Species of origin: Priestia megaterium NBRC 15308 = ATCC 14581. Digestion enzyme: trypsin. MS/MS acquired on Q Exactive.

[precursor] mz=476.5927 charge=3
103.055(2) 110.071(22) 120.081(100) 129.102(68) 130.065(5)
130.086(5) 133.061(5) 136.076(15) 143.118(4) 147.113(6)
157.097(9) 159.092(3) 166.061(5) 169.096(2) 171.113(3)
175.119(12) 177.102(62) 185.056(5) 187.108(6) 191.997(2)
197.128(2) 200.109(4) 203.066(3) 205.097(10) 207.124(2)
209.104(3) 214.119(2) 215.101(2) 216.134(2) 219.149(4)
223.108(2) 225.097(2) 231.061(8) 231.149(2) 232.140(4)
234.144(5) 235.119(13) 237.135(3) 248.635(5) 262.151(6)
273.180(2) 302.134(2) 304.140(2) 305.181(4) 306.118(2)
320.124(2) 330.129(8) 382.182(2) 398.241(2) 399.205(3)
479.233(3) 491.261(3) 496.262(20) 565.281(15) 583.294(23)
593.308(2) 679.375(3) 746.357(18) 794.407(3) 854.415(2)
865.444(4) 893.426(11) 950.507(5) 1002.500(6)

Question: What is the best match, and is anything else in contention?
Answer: GVGLVHADGFGLASK (almost certain)

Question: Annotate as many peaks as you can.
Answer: 147.113 y1 +K, 234.144 y2 +S, 305.181 y3 +A, 679.375 y7, 794.407 y8 +D, 865.444 y9 +A, 1002.500 y10 +H, 157.097 b2 +GV, 214.119 b3 +G, 130.086 y1-NH3, 216.134 y2-H2O, 129.102 a2, 143.118 int(GL-CO), 171.113 int(GL), 209.104 int(HA), 237.135 int(VH), 110.071 H immonium, 120.081 F immonium
Looks chimeric with: GFDDVFYSPHSR, 3+, precursor 476.22. Ions: 175.119 y1, 205.097 b2, 262.151 y2, 320.124 b3, 496.262 y4, 583.294 y5, 746.357 y6, 893.426 y7